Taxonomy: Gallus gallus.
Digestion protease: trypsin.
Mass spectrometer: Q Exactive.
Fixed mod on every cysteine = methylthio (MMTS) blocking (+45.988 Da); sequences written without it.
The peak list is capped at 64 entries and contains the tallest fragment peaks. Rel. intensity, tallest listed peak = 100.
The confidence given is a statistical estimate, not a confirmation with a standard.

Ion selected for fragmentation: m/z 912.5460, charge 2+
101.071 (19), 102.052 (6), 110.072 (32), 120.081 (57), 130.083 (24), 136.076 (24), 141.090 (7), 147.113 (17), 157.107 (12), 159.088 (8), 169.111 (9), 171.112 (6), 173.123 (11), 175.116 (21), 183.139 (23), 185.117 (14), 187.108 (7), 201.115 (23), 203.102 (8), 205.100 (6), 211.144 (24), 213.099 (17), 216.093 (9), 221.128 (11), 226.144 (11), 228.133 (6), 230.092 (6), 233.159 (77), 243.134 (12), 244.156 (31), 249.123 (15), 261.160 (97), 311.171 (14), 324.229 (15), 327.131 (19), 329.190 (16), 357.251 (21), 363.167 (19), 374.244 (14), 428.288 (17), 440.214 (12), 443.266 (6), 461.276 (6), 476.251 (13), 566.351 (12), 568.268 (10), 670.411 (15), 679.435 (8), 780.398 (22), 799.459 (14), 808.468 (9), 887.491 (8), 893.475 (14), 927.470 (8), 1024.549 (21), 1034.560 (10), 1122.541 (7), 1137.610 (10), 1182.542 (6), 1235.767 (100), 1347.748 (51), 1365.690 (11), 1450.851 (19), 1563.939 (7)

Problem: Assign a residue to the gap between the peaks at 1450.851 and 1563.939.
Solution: Delta = 113.088; match: leucine or isoleucine (L/I) (residue mass 113.084).

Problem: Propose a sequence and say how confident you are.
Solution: {"IFLSQPILLELEAPLK": 0.99}

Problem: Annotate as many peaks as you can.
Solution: [(101.071, "immonium Q"), (120.081, "immonium F"), (147.113, "y1"), (261.160, "b2"), (324.229, "PIL internal"), (357.251, "y3"), (374.244, "b3"), (428.288, "y4"), (443.266, "b4-H2O"), (461.276, "b4"), (476.251, "FLSQ internal"), (670.411, "y6"), (679.435, "PILLEL internal"), (1235.767, "y11"), (1450.851, "y13"), (1563.939, "y14")]

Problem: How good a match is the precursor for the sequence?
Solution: The calculated value is m/z 912.5477, and the resulting error is -1.8 ppm.

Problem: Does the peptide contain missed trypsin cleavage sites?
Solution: No site was missed.